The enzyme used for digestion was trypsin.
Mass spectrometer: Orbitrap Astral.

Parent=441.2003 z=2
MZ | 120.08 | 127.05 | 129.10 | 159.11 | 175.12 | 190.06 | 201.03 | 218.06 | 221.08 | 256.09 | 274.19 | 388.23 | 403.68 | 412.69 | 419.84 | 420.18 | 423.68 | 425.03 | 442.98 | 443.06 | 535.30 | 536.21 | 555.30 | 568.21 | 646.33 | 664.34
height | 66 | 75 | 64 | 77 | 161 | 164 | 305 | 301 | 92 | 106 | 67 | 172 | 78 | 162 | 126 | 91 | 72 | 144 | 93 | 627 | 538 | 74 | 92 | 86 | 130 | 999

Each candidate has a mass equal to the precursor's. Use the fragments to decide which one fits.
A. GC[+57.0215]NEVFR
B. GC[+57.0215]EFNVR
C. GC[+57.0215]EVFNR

B, sequence GC[+57.0215]EFNVR.

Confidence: secure, 99%
Labelled peaks: 120.08 (imm(F)), 175.12 (y1), 190.06 (a2), 218.06 (b2), 274.19 (y2), 388.23 (y3), 403.68 (y6-H2O++), 412.69 (y6++), 535.30 (y4), 646.33 (y5-H2O), 664.34 (y5)